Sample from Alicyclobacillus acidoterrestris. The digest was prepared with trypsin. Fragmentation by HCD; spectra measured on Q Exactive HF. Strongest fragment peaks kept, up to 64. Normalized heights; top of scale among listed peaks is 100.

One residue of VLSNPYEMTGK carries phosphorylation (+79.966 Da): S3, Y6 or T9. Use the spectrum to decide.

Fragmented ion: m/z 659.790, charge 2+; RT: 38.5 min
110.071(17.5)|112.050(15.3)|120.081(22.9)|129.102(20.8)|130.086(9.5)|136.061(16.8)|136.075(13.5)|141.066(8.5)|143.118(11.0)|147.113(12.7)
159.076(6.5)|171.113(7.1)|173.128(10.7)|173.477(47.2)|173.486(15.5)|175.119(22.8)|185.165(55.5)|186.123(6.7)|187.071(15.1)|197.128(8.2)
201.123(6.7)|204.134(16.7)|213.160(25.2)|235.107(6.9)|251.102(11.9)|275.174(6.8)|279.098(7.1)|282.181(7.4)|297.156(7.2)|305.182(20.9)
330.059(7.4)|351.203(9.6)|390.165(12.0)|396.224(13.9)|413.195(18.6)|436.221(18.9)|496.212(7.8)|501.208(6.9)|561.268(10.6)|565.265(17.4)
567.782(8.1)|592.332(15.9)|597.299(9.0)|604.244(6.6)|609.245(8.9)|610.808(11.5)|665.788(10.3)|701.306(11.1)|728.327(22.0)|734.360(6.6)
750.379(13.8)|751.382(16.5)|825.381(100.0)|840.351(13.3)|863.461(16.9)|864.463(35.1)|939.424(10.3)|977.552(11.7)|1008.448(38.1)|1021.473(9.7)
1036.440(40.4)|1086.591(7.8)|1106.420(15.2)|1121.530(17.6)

Supporting ion data: y7 2+ at 413.195, y6 at 728.327 and y7 at 825.381. Fit: S3, not Y6. The assignment to S3 agrees with y3 at 305.182, y6 at 728.327 and y7 at 825.381, while the assignment to T9 does not. site: S3 | peptide: VLS[Phospho]NPYEMTGK.

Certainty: 0.99
Assignments:
ion	m/z
y1	147.113
y2	204.134
y3	305.182
y4	436.221
y5	565.265
y6	728.327
y7	825.381
y7 2+	413.195
y8	939.424
y9	1106.420
b2	213.160
y1-H2O	129.102
y1-NH3	130.086
y2-H2O	186.123
y9-H3PO4	1008.448
y10-H3PO4	1121.530
y10-H3PO4 2+	561.268
b3-H3PO4	282.181
b4-H3PO4	396.224
a2	185.165
parent-H3PO4 2+	610.808
internal-TG-H2O	141.066
internal-TG	159.076
internal-PYE	390.165
immonium Y	136.075